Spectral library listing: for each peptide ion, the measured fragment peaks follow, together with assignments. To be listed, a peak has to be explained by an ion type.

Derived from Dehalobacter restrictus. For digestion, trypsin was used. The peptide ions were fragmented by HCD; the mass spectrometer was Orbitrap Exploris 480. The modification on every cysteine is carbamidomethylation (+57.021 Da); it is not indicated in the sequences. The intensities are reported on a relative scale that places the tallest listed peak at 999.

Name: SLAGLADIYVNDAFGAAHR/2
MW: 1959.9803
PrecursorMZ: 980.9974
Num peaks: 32
110.071 100 imm H
120.081 162 imm F
136.076 201 imm Y
173.129 256 a2
175.119 230 y1
201.124 285 b2
219.113 98 int. AF
229.118 76 int. DI
242.150 145 int. LAG
272.161 78 b3
300.155 93 int. LAD
311.172 245 b4-H2O
329.182 346 b4
357.177 150 int. GLAD
383.216 118 y3
414.271 202 a5
424.256 168 b5-H2O
442.266 181 b5
495.292 108 b6-H2O
511.276 183 y5
513.306 81 b6
610.322 125 b7-H2O
628.331 213 b7
658.344 137 y6
729.380 429 y7
844.407 156 y8
958.446 553 y9
1057.516 544 y10
1220.581 999 y11
1333.666 320 y12
1448.691 405 y13
1519.728 437 y14
Confidence: 0.99

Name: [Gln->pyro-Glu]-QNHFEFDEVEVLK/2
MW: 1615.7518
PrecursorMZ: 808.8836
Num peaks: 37
110.071 385 imm H
129.102 391 y1-H2O
130.086 296 y1-NH3
147.113 607 y1
201.123 54 int. EV-CO
229.119 124 int. EV
242.187 89 y2-H2O
245.077 60 int. DE
260.197 579 y2
335.146 348 a3
359.265 224 y3
363.141 999 b3
473.187 57 int. DEVE
482.215 334 a4
488.308 174 y4
510.210 405 b4
587.377 95 y5
611.257 76 a5
622.224 57 b5-NH3
639.252 557 b5
696.346 69 y11 2+
716.419 99 y6
786.320 214 b6
800.373 95 prec-NH3 2+
831.446 113 y7
901.347 354 b7
978.515 225 y8
1002.396 67 a8
1013.367 71 b8-NH3
1030.390 762 b8
1107.556 315 y9
1112.436 55 b9-NH3
1129.458 435 b9
1241.482 74 b10-NH3
1254.626 221 y10
1258.501 714 b10
1357.570 184 b11
Confidence: 0.99